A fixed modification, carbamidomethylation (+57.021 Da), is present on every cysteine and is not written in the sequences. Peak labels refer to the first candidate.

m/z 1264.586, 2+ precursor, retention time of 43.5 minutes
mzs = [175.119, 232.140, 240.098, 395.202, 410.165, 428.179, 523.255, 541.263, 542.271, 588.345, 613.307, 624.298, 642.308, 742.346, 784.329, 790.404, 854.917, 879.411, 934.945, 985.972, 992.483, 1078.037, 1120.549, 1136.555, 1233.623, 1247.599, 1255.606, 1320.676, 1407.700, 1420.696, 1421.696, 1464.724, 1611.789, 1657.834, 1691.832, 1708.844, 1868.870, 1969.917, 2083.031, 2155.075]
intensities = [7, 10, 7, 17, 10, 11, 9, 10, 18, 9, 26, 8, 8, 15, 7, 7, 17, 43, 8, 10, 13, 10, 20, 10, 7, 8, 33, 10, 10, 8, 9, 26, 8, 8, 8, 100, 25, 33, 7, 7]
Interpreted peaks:
175.119  y1 +R
232.140  y2 +G
395.202  y3 +Y
542.271  y4 +F
613.307  y5 +A
742.346  y6 +E
879.411  y7 +H
992.483  y8 +I
1120.549  y9 +Q
1233.623  y10 +I
1320.676  y11 +S
1407.700  y12 +S
1464.724  y13 +G
1611.789  y14 +F
1708.844  y15 +P
854.917  y15++
1868.870  y16 +C
934.945  y16++
1969.917  y17 +T
2083.031  y18 +L
1691.832  y15-NH3
240.098  b2-H2O
428.179  b4-H2O
541.263  b5-H2O
642.308  b6-H2O
1255.606  precursor-H2O++
Shortlist:
- EQSTLTCPFGSSIQIHEAFYGR: strong
Modified residues: only the fixed ones | Explained intensity: 80% | Backbone bonds with an ion: 18 of 21 | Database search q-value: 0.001 | Protein: SUEL-type lectin domain-containing protein (NEZAVI_LOCUS4998, A0A9P0E5X3) | Location: 37-58 | Neutral mass: 2527.157 Da

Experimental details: Sample species: Nezara viridula. Experimental condition: material: salivary glands; sex and stage: mature female; extract: soluble protein extract, trypsin digest. The digest was prepared with trypsin. Tandem mass spectra were obtained on Q Exactive Plus.